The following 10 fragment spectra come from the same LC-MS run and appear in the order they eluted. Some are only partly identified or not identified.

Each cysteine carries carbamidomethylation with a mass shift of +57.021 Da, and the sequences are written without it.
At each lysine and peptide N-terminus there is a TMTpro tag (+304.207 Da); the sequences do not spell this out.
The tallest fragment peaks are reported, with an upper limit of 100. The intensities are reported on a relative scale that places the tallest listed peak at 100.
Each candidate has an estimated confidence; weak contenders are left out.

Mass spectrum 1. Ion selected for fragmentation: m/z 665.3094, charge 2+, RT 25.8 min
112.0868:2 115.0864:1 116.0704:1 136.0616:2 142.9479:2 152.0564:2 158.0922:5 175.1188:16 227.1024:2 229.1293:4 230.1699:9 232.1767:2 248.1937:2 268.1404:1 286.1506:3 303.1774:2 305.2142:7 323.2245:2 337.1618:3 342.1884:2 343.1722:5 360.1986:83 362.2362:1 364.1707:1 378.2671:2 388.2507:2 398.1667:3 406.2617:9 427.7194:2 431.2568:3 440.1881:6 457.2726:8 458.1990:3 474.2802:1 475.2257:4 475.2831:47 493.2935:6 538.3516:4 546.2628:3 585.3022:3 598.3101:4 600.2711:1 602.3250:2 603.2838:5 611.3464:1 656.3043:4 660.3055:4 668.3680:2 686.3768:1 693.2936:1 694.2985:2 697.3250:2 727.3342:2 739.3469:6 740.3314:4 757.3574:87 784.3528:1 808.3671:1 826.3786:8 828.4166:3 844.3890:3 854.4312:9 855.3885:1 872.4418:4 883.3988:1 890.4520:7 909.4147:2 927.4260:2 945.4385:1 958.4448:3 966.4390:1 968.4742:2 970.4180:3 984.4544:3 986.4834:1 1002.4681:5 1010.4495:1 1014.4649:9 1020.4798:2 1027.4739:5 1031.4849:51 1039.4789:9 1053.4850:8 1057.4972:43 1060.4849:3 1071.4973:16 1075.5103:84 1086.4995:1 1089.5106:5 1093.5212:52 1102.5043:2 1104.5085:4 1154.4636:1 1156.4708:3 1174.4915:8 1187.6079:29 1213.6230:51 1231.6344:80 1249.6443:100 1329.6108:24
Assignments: 175.1188: y1 +R, 303.1774: y3 +GA, 360.1986: y4 +G, 475.2257: y5 +D, 546.2628: y6 +A, 603.2838: y7 +G, 660.3055: y8 +G, 757.3574: y9 +P, 406.2617: b1 +T, 727.3342: b4 +S[+79.9663]PG, 784.3528: b5 +G, 855.3885: b6 +A, 970.4180: b7 +D, 158.0922: y1-NH3, 229.1293: y2-NH3, 286.1506: y3-NH3, 342.1884: y4-H2O, 343.1722: y4-NH3, 458.1990: y5-NH3, 739.3469: y9-H2O, 740.3314: y9-NH3, 826.3786: y10-H3PO4, 475.2831: b2-H3PO4, 686.3768: b5-H3PO4, 872.4418: b7-H3PO4, 986.4834: b9-H3PO4, 378.2671: a1, 656.3043: precursor-H2O^2, 1329.6108: precursor, 398.1667: internal PGGAD, 112.0868: R-NH3 immonium, 305.2142: intact tag
Proposed peptides: {"TS[+79.9663]PGGADGGAR": "very high"}

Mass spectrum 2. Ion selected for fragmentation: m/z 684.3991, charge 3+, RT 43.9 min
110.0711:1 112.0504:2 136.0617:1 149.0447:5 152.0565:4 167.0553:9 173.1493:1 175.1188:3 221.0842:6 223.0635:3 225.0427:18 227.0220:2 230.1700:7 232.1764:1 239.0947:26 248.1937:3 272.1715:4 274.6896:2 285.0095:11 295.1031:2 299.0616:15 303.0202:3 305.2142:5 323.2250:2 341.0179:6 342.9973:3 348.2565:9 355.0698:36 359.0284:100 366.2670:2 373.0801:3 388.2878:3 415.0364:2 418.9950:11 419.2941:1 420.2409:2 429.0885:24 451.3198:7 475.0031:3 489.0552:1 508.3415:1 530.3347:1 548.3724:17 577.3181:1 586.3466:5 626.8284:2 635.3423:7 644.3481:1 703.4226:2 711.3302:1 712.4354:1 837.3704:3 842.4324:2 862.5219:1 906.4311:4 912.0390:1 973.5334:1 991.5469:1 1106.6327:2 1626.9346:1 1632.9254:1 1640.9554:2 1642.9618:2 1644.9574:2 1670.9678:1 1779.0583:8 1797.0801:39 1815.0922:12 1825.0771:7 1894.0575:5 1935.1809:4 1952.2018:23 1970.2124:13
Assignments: 451.3198: y1 +K, 548.3724: y2 +P, 274.6896: y2^2, 712.4354: y7^2, 530.3347: b2-H3PO4, 973.5334: b6-H3PO4, 703.4226: b7-H3PO4^2, 305.2142: intact tag
Proposed peptides: {"RS[+79.9663]TVNEKPK": "moderate", "RST[+79.9663]VNEKPK": "very low"}

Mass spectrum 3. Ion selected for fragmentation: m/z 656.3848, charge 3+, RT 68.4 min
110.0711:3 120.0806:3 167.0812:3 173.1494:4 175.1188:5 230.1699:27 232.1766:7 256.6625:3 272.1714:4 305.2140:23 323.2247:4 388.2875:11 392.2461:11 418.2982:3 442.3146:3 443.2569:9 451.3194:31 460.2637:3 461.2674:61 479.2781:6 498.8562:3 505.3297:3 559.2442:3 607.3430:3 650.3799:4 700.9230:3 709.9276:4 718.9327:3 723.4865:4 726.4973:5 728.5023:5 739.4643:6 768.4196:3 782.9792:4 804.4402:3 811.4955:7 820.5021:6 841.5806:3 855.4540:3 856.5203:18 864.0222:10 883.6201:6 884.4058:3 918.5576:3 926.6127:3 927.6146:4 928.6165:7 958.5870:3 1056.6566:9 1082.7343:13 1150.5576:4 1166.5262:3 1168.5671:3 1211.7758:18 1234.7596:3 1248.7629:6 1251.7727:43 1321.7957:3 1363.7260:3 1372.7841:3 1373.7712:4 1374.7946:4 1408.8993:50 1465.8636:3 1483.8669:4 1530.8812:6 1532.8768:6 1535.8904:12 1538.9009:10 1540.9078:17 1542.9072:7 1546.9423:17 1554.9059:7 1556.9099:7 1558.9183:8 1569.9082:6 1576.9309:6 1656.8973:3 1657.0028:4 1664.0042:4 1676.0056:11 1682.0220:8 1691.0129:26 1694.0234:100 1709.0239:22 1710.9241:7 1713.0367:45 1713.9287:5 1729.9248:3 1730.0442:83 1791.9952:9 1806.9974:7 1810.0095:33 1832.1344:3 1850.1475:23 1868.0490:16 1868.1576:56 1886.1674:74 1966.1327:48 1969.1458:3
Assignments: 451.3194: y1 +K, 883.6201: y2 +K, 442.3146: y2^2, 498.8562: y3^2 +L, 1408.8993: y7, 392.2461: b1 +S, 559.2442: b2 +S[+79.9663], 884.4058: b5 +PVE, 739.4643: y8-H3PO4^2, 461.2674: b2-H3PO4, 709.9276: b8-H3PO4^2, 650.3799: precursor-H2O^3, 305.2140: intact tag
Proposed peptides: {"SS[+79.9663]PVESLKK": "low", "SSPVES[+79.9663]LKK": "low"}

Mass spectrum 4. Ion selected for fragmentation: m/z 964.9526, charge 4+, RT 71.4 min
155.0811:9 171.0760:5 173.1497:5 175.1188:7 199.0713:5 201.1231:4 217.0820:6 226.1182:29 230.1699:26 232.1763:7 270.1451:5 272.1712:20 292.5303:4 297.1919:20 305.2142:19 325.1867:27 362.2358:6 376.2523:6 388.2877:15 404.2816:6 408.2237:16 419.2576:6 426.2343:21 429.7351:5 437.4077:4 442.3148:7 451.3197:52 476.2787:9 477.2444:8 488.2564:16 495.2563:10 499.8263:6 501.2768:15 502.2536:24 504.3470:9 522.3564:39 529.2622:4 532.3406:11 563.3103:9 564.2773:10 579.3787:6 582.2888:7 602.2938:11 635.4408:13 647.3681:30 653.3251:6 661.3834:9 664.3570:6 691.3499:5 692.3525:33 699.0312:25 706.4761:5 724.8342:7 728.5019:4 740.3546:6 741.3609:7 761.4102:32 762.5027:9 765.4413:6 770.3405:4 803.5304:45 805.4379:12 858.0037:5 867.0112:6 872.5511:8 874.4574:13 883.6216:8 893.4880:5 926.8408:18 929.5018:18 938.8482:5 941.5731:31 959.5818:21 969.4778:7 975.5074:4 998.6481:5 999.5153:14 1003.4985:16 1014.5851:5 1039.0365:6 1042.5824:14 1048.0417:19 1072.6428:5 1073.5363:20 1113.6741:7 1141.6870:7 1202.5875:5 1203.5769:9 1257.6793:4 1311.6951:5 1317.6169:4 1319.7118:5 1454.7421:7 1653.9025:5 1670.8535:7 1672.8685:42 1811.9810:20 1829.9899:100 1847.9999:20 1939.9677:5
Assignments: 451.3197: y1 +K, 579.3787: y2 +Q, 765.4413: y4 +GE, 999.5153: y13^2, 1048.0417: y14^2 +P, 699.0312: y14^3, 362.2358: b1 +G, 476.2787: b2 +N, 563.3103: b3 +S, 692.3525: b4 +E, 805.4379: b5 +L, 1653.9025: y10-NH3, 1039.0365: y14-H2O^2, 874.4574: b6-H3PO4, 1003.4985: b7-H3PO4, 1203.5769: b9-H3PO4, 1317.6169: b10-H3PO4, 664.3570: a4, 305.2142: intact tag
Proposed peptides: {"GNSELS[+79.9663]EAENMDTPPDDESKEGAGEQK": "very high"}

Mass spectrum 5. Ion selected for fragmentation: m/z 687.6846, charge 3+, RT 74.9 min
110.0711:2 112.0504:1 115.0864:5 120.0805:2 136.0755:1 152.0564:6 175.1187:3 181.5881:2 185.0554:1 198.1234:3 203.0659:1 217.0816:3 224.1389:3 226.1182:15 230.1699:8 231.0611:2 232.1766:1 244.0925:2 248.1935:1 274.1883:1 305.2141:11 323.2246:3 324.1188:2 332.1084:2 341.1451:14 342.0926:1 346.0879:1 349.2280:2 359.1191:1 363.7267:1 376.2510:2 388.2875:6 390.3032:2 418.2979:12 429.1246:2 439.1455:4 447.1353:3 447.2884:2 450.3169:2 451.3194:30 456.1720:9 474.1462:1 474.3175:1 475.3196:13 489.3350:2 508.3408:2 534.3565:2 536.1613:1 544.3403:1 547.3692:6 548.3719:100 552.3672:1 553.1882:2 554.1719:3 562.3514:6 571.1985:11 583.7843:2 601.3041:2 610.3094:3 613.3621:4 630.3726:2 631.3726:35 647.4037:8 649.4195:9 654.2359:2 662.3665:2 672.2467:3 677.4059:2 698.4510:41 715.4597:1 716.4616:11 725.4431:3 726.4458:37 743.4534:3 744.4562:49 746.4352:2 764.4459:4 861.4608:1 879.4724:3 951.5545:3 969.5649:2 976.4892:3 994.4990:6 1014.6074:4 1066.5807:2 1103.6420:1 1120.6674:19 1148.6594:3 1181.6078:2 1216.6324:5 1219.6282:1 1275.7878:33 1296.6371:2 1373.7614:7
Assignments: 451.3194: y1 +K, 548.3719: y2 +P, 649.4195: y3 +T, 764.4459: y4 +D, 879.4724: y5 +D, 994.4990: y6 +D, 610.3094: y8^2 +PQ, 418.2979: b1 +L, 475.3196: b2 +G, 562.3514: b3 +S, 746.4352: y4-H2O, 861.4608: y5-H2O, 976.4892: y6-H2O, 601.3041: y8-H2O^2, 544.3403: b3-H2O, 631.3726: b4-H3PO4, 744.4562: b5-H3PO4, 969.5649: b7-H3PO4, 390.3032: a1, 534.3565: a3, 198.1234: internal PQ-CO, 203.0659: internal DD-CO, 217.0816: internal DT, 226.1182: internal PQ, 231.0611: internal DD, 244.0925: internal QD, 332.1084: internal DDT, 341.1451: internal PQD, 346.0879: internal DDD, 359.1191: internal QDD, 447.1353: internal DDDT, 456.1720: internal PQDD, 474.1462: internal QDDD, 571.1985: internal PQDDD, 672.2467: internal PQDDDT, 305.2141: intact tag
Proposed peptides: {"LGSS[+79.9663]LPQDDDTPK": "very high"}

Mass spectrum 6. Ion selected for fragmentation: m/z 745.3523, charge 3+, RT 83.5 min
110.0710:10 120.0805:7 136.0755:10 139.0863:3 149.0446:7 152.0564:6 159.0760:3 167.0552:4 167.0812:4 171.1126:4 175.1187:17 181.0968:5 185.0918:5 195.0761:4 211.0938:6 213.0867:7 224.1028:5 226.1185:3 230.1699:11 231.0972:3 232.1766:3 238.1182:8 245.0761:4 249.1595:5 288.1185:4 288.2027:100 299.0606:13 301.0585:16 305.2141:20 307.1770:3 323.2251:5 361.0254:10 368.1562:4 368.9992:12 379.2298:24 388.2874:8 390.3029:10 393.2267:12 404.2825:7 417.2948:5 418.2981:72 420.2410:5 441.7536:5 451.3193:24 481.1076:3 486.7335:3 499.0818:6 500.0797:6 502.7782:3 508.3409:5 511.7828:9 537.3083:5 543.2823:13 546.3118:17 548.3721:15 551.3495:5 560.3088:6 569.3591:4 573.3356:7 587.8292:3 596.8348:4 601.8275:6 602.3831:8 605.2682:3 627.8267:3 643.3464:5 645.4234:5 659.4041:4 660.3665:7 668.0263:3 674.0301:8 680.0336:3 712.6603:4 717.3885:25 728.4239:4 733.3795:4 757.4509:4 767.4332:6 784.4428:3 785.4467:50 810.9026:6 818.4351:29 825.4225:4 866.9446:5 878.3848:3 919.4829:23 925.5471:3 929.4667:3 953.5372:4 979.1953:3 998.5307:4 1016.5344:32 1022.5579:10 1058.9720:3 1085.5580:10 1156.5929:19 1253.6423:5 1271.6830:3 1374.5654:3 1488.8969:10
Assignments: 175.1187: y1 +R, 288.2027: y2 +I, 573.3356: y5 +AVD, 660.3665: y6 +S, 717.3885: y7 +G, 818.4351: y8 +T, 919.4829: y9 +T, 1016.5344: y10 +P, 418.2981: b1 +L, 602.3831: b3 +PS, 659.4041: b4 +G, 643.3464: y6-NH3, 998.5307: y10-H2O, 1085.5580: y11-H3PO4, 543.2823: y11-H3PO4^2, 1156.5929: y12-H3PO4, 1253.6423: y13-H3PO4, 728.4239: b5-H3PO4, 785.4467: b6-H3PO4, 953.5372: b8-H3PO4, 390.3029: a1, 159.0760: internal TG, 167.0812: internal PS-H2O, 171.1126: internal AV, 185.0918: internal PS, 226.1185: internal GPA, 305.2141: intact tag
Proposed peptides: {"LPSGS[+79.9663]GPAS[+79.9663]PTTGSAVDIR": "very high"}

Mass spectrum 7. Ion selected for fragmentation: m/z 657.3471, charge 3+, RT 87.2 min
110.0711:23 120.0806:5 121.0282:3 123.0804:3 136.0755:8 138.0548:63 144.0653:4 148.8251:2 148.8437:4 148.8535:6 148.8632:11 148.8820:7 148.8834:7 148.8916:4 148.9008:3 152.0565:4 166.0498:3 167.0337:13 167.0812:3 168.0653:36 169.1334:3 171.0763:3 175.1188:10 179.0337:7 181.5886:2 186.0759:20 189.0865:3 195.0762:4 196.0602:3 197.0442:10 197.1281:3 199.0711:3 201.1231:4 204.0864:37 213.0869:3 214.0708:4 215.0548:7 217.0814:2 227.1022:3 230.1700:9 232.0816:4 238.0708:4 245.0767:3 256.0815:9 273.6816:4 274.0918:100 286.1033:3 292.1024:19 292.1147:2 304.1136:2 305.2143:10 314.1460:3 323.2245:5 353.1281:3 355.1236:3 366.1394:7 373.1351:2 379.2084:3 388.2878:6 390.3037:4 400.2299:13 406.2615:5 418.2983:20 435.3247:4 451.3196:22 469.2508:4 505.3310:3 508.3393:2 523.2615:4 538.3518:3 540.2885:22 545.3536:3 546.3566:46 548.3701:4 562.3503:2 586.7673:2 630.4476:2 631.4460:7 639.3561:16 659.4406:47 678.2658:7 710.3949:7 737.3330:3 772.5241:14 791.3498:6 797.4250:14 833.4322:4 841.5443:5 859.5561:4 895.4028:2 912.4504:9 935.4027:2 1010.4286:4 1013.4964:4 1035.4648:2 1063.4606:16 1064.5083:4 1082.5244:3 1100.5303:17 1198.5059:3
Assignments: 175.1188: y1 +R, 400.2299: y3 +PQ, 737.3330: y6 +VAS[+79.9663], 895.4028: y8 +SA, 1010.4286: y9 +D, 1198.5059: y11 +ST, 418.2983: b1 +I, 546.3566: b2 +Q, 659.4406: b3 +I, 772.5241: b4 +I, 859.5561: b5 +S, 469.2508: y4-H3PO4, 540.2885: y5-H3PO4, 639.3561: y6-H3PO4, 710.3949: y7-H3PO4, 791.3498: y7-NH3, 797.4250: y8-H3PO4, 912.4504: y9-H3PO4, 1013.4964: y10-H3PO4, 1100.5303: y11-H3PO4, 841.5443: b5-H2O, 390.3037: a1, 631.4460: a3, 286.1033: internal STD-H2O, 304.1136: internal STD, 305.2143: intact tag
Proposed peptides: {"IQIISTDSAVAS[+79.9663]PQR": "very high"}

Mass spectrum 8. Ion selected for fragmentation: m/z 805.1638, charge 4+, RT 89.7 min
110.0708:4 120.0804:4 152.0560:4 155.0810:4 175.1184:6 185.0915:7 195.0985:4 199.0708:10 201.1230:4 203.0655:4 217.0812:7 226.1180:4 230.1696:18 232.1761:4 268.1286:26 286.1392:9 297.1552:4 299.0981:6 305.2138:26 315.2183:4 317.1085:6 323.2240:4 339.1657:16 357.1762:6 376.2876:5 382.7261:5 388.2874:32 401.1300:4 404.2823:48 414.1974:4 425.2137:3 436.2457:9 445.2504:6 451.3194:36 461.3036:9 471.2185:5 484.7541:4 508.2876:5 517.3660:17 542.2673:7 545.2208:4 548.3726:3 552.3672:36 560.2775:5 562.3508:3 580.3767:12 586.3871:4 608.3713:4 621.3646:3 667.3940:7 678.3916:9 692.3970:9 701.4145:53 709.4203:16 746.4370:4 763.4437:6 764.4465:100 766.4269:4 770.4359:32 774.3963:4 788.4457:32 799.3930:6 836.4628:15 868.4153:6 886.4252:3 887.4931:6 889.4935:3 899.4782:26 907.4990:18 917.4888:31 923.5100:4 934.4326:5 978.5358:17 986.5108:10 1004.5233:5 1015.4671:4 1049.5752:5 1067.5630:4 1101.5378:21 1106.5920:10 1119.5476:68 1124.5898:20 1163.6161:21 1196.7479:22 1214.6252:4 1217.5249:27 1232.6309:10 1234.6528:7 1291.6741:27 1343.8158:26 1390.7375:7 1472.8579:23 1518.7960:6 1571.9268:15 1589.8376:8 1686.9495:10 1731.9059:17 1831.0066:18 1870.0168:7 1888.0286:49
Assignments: 451.3194: y1 +K, 552.3672: y2 +T, 667.3940: y3 +D, 764.4465: y4 +P, 382.7261: y4^2, 1196.7479: y5 +K, 1343.8158: y6 +F, 1472.8579: y7 +E, 1571.9268: y8 +V, 1686.9495: y9 +D, 887.4931: y10^2 +S, 1831.0066: y11 +G, 1888.0286: y12 +G, 404.2823: b1 +V, 517.3660: b2 +I, 799.3930: b4 +S[+79.9663]D, 886.4252: b5 +S, 1015.4671: b6 +E, 1217.5249: b8 +SD, 746.4370: y4-H2O, 907.4990: y11-NH3^2, 1870.0168: y12-H2O, 1049.5752: y14-H2O^2, 586.3871: b3-H3PO4, 701.4145: b4-H3PO4, 788.4457: b5-H3PO4, 868.4153: b5-H2O, 917.4888: b6-H3PO4, 1004.5233: b7-H3PO4, 1119.5476: b8-H3PO4, 1232.6309: b9-H3PO4, 376.2876: a1, 199.0708: internal SE-H2O, 203.0655: internal DS, 217.0812: internal SE, 286.1392: internal DIG, 317.1085: internal GGSD, 580.3767: internal FK, 709.4203: internal EFK, 120.0804: F immonium, 305.2138: intact tag
Proposed peptides: {"VIS[+79.9663]DSESDIGGSDVEFKPDTK": "very high"}

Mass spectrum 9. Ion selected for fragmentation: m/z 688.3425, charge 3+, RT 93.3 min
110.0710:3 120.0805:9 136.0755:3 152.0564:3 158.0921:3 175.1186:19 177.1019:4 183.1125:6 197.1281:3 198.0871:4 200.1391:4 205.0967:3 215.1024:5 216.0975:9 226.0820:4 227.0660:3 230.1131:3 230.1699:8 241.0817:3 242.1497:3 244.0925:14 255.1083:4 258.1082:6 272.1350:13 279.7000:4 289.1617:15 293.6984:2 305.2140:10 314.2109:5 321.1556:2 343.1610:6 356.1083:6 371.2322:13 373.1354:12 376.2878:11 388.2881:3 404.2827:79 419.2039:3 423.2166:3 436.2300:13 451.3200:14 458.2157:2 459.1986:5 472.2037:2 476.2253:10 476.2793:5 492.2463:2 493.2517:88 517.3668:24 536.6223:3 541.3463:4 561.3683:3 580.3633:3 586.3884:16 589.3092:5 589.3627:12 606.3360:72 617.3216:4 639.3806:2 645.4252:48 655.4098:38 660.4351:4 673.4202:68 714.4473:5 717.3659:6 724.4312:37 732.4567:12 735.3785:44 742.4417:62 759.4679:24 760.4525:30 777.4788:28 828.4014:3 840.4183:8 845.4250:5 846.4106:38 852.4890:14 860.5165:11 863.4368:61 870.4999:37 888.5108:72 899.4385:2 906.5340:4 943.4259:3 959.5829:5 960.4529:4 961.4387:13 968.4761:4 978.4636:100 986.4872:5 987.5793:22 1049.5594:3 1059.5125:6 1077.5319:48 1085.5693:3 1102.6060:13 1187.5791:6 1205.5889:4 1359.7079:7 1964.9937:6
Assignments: 175.1186: y1 +R, 289.1617: y2 +N, 436.2300: y3 +F, 493.2517: y4 +G, 606.3360: y5 +I, 735.3785: y6 +E, 863.4368: y7 +Q, 978.4636: y8 +D, 1077.5319: y9 +V, 1205.5889: y10 +Q, 404.2827: b1 +V, 517.3668: b2 +I, 986.4872: b6, 158.0921: y1-NH3, 272.1350: y2-NH3, 419.2039: y3-NH3, 476.2253: y4-NH3, 589.3092: y5-NH3, 717.3659: y6-H2O, 845.4250: y7-H2O, 846.4106: y7-NH3, 423.2166: y7-H2O^2, 960.4529: y8-H2O, 961.4387: y8-NH3, 1059.5125: y9-H2O, 1187.5791: y10-H2O, 586.3884: b3-H3PO4, 673.4202: b4-H3PO4, 760.4525: b5-H3PO4, 840.4183: b5-H2O, 888.5108: b6-H3PO4, 968.4761: b6-H2O, 987.5793: b7-H3PO4, 1102.6060: b8-H3PO4, 1359.7079: b10-H3PO4, 376.2878: a1, 177.1019: internal GF-CO, 198.0871: internal SQ-H2O, 205.0967: internal GF, 215.1024: internal VD, 216.0975: internal SQ, 230.1131: internal QE-CO, 244.0925: internal DQ, 258.1082: internal QE, 343.1610: internal QVD, 373.1354: internal DQE, 472.2037: internal VDQE, 120.0805: F immonium, 305.2140: intact tag
Proposed peptides: {"VIS[+79.9663]SSQVDQEIGFNR": "high"}

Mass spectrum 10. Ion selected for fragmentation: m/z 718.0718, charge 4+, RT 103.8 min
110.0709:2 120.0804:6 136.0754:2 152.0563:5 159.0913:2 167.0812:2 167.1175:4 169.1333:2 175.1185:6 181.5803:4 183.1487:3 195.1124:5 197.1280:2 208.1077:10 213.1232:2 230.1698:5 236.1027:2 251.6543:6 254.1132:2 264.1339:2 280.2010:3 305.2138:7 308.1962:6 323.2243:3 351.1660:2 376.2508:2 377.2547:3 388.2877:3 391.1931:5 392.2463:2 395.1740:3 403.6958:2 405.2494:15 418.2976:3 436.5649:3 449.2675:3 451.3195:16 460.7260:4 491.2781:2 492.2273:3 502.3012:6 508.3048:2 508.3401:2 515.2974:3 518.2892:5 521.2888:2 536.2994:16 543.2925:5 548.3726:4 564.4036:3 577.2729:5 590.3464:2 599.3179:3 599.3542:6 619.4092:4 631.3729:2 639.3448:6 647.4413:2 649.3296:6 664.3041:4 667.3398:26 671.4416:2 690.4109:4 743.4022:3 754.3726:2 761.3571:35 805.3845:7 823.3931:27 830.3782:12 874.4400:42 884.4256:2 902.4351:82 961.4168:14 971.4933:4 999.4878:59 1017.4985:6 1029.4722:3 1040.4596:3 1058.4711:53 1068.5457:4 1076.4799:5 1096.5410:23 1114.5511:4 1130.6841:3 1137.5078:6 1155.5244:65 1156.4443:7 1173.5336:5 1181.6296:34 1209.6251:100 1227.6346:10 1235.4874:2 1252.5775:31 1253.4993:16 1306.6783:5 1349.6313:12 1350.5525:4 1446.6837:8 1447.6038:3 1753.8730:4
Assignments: 175.1185: y1 +R, 391.1931: y3 +SE, 577.2729: y4 +W, 664.3041: y5 +S, 761.3571: y6 +P, 1156.4443: y9 +PMS[+79.9663], 1253.4993: y10 +P, 1350.5525: y11 +P, 1447.6038: y12 +P, 449.2675: b2 +GS, 536.2994: b3 +S, 667.3398: b4 +M, 830.3782: y7-H3PO4, 961.4168: y8-H3PO4, 1058.4711: y9-H3PO4, 1155.5244: y10-H3PO4, 1235.4874: y10-H2O, 1252.5775: y11-H3PO4, 1349.6313: y12-H3PO4, 1446.6837: y13-H3PO4, 1753.8730: y16-H3PO4, 518.2892: b3-H2O, 649.3296: b4-H2O, 823.3931: b6-H3PO4, 1017.4985: b8-H3PO4, 1114.5511: b9-H3PO4, 1227.6346: b10-H3PO4, 508.3048: a3, 639.3448: a4, 308.1962: internal PPL, 405.2494: internal PPPL, 502.3012: internal PPPLP, 599.3542: internal PPPLPP, 159.0913: W immonium, 305.2138: intact tag
Proposed peptides: {"GSSMS[+79.9663]SPPPLPPPPPMS[+79.9663]PSWSER": "low", "GSSMSS[+79.9663]PPPLPPPPPMS[+79.9663]PSWSER": "low"}

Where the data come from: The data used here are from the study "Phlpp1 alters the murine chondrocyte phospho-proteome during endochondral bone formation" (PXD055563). Source organism: Mus musculus. Sample conditions: material: chondrocytes; extract: phosphopeptide enriched (Fe-NTA); fraction: 04. Digestion protease: trypsin. Acquisition was done on Orbitrap Fusion Lumos.